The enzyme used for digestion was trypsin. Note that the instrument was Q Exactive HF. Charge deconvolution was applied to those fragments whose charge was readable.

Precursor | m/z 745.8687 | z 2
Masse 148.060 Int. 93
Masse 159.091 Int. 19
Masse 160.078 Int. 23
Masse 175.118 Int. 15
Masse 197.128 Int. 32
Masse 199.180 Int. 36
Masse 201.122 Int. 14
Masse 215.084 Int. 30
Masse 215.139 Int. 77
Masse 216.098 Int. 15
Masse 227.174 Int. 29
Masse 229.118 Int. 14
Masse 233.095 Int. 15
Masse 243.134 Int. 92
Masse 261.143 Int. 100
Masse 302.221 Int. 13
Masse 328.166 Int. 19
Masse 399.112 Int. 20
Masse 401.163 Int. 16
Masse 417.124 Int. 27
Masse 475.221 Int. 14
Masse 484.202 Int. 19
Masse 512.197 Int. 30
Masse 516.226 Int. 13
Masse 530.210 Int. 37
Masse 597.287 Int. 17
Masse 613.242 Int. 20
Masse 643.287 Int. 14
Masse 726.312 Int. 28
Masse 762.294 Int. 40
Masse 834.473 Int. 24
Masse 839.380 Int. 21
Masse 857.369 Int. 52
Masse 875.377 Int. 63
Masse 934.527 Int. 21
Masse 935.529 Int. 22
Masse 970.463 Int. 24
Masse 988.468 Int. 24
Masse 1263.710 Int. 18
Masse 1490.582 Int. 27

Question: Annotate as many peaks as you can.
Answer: y1 148.060 | internal-TL-H2O 197.128 | internal-LI-CO 199.180 | internal-DL-CO 201.122 | b2-H2O 215.084 | internal-TL 215.139 | internal-LI 227.174 | internal-DL 229.118 | b2 233.095 | y2-H2O 243.134 | y2 261.143 | b3-H2O 328.166 | internal-GDDL 401.163 | internal-EGDD 417.124 | b4 475.221 | b7 762.294 | b8-H2O 857.369 | b8 875.377 | b9-H2O 970.463 | b9 988.468

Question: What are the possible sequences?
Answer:
#1 MTLEGDDLILEIE [confident]